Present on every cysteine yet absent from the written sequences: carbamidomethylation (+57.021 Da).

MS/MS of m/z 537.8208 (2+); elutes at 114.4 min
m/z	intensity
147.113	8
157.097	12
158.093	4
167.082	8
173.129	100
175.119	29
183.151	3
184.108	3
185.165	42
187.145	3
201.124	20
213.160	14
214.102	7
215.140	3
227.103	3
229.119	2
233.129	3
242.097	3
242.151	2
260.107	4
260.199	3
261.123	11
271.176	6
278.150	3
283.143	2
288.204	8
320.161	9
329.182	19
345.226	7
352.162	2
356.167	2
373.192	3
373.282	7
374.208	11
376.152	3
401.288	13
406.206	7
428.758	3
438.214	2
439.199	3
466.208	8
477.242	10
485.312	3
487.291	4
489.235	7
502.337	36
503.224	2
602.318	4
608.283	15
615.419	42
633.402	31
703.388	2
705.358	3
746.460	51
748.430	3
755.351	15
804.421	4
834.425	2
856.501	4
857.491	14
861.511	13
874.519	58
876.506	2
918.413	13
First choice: SIQMLTLLR
P(correct): 0.99
Molecular formula: C47H87N13O13S; Theoretical neutral mass: 1073.6267 Da; Error: +0.3 ppm; Intensity explained: 57%; Backbone bonds with an ion: 7 of 8; Source protein: Transmembrane emp24 domain-containing protein 1 (TMED1, Q13445); Species: Homo sapiens; Measured neutral mass: 1073.627 Da
Marked peaks:
y1-NH3	158.093
a2	173.129
y1	175.119
LT-CO internal	187.145
b2	201.124
LT internal	215.140
IQ internal	242.151
QM internal	260.107
y2-NH3	271.176
y2	288.204
b3	329.182
IQM internal	373.192
y3	401.288
y7-H2O++	428.758
y4-NH3	485.312
y4	502.337
y5	615.419
y6	746.460
y7-H2O	856.501
y7-NH3	857.491
y7	874.519

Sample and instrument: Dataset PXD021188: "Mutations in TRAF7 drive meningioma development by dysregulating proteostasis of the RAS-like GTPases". Origin (species): Homo sapiens. The study asks how loss of the E3 ubiquitin ligase TRAF7, mutated in meningioma, rewires the proteome of primary meningeal cells. These shotgun proteome runs likely compare TRAF7 knockdown (shTRAF7) with GFP control knockdown (shGFP), in triplicate. Sample conditions: material: primary meningeal cells; extract: tryptic digest, total proteome. Digestion enzyme: trypsin. Recorded on Q Exactive HF.